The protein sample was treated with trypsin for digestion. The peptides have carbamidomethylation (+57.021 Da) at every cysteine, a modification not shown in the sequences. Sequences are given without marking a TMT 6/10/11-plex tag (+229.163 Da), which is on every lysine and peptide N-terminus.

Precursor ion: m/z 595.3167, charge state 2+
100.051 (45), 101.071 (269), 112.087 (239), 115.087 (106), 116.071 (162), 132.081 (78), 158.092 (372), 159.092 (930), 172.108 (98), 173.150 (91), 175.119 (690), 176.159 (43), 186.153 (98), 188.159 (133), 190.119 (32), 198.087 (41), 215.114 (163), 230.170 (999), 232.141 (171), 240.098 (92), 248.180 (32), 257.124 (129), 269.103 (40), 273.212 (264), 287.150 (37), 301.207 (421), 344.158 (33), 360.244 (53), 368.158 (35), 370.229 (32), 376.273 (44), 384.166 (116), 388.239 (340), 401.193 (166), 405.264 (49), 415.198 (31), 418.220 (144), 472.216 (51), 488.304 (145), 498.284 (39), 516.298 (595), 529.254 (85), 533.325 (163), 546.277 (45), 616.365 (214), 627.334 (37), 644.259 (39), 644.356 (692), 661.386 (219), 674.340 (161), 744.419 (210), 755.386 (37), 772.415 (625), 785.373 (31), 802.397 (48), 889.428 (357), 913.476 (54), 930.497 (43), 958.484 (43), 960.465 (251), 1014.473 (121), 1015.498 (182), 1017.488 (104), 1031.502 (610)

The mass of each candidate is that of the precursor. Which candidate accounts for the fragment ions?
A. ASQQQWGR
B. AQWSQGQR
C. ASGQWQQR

ASQQQWGR, candidate A. b and y ions matched to peaks: 12 for A, 4 for B and 6 for C.

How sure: confident
Fragment ions:
- imm. Q, 101.071
- imm. R-NH3, 112.087
- y1-NH3+, 158.092
- imm. W, 159.092
- y1+, 175.119
- y2-NH3+, 215.114
- whole tag, 230.170
- y2+, 232.141
- internal QQ, 257.124
- a1+, 273.212
- b1+, 301.207
- internal SQQ, 344.158
- a2+, 360.244
- b2-H2O+, 370.229
- b2+, 388.239
- y3-NH3+, 401.193
- y3+, 418.220
- internal SQQQ, 472.216
- a3+, 488.304
- b3-H2O+, 498.284
- b3+, 516.298
- y4-NH3+, 529.254
- y4+, 546.277
- a4+, 616.365
- b4-NH3+, 627.334
- b4+, 644.356
- y5+, 674.340
- a5+, 744.419
- b5-NH3+, 755.386
- b5+, 772.415
- y6-NH3+, 785.373
- y6+, 802.397
- y7+, 889.428